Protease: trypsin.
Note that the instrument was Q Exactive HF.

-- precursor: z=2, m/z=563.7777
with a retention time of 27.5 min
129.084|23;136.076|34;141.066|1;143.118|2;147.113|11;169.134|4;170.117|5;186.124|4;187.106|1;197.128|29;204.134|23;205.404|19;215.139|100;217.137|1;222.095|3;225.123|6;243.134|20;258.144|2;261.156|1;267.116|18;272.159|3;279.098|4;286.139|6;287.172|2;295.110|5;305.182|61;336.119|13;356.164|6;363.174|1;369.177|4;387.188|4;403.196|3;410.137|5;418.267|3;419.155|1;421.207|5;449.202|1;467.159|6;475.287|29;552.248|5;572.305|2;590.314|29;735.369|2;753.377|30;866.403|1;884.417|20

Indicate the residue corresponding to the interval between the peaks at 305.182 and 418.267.
The residue matching the gap of 113.085 is leucine or isoleucine (L/I), residue mass 113.084.

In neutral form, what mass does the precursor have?
Taking the proton mass 1.00728 off the m/z and then multiplying by 2 gives 1125.541 Da.

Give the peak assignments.
y1 147.113, y2 204.134, y3 305.182, y4 418.267, y5 475.287, y6 590.314, y7 753.377, y8 884.417, b2 243.134, y2-H2O 186.124, y2-NH3 187.106, y3-H2O 287.172, y6-H2O 572.305, y7-H2O 735.369, y8-H2O 866.403, b2-H2O 225.123, b3-H2O 356.164, a2 215.139, internal MY-CO 267.116, internal GIT 272.159, internal YD 279.098, internal DGI 286.139, internal MY 295.110, internal YDG 336.119, internal DGIT 387.188, internal MYD 410.137, internal YDGI 449.202, internal MYDG 467.159, immonium Y 136.076

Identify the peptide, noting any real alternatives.
EIMYDGITGK [99%]

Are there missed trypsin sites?
Missed sites: 0.